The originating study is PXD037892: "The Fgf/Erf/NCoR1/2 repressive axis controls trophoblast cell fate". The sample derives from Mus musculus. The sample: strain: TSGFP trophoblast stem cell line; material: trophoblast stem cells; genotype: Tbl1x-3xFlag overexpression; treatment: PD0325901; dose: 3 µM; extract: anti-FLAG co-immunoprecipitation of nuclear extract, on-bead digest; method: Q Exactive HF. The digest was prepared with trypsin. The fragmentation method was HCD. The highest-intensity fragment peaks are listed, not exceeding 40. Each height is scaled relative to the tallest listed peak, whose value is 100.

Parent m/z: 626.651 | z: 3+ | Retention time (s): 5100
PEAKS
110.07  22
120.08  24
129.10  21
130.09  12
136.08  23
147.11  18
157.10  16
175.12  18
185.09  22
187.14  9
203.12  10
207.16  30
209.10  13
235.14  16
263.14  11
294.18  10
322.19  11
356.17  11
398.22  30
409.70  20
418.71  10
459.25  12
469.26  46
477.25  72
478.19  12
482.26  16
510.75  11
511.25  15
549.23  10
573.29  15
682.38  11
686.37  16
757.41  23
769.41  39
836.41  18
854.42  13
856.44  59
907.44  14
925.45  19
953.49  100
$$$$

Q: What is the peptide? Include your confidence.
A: IFHAPNSSAPSSSLSTFK (99%)

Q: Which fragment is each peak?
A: 110.07 = Imm-H, 120.08 = Imm-F, 129.10 = y1-18, 130.09 = y1-17, 147.11 = y1, 157.10 = int. PS-28, 185.09 = int. PS, 209.10 = int. HA, 294.18 = y2, 356.17 = int. FHA, 398.22 = b3, 418.71 = b8-18^2, 469.26 = b4, 477.25 = y9^2, 482.26 = y4, 682.38 = y6, 769.41 = y7, 836.41 = b8-18, 854.42 = b8, 856.44 = y8, 907.44 = b9-18, 925.45 = b9, 953.49 = y9

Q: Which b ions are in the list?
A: b3, b4, b8 and b9.

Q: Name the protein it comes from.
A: Activity-dependent neuroprotector homeobox protein (Adnp, Q9Z103), residues 127 to 144.

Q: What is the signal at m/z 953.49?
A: The peak at m/z 953.49 is assigned to y9, which represents the last 9 residues (PSSSLSTFK), charge 1+.

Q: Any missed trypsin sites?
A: None present.